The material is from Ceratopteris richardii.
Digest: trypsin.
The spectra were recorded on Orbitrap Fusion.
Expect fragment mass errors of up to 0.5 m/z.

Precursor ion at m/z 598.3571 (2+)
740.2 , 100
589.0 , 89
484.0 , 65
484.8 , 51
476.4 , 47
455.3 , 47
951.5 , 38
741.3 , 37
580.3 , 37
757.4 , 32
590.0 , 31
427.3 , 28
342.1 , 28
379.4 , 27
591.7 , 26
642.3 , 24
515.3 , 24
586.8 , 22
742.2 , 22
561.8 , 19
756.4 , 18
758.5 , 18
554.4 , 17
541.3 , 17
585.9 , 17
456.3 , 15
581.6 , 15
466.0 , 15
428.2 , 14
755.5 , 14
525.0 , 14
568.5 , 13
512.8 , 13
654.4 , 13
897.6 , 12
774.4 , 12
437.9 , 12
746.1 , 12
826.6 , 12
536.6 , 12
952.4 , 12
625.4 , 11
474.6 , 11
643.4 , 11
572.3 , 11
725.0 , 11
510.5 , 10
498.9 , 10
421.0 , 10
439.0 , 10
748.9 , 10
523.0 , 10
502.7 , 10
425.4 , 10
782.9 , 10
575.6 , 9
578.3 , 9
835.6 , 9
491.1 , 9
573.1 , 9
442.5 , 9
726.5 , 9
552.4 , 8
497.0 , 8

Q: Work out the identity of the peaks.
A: 642.3 is y(6), 755.5 is y(7) +L, 826.6 is y(8) +A, 897.6 is y(9) +A, 625.4 is b(8), 835.6 is b(10) +PI, 589.0 is precursor-H2O++, 643.4 is y(6) isotope

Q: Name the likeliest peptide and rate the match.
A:
1) VAGAAALAPIVDK - 0.99

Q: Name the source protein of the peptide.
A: Uncharacterized protein (KP509_21G005800, A0A8T2SAL4), residues 169 to 181.

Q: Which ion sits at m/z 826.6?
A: The signal at m/z 826.6 is annotated y(8): the last 8 residues (ALAPIVDK), charge 1+.

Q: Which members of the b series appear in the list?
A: b8 and b10.

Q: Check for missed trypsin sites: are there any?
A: No, none.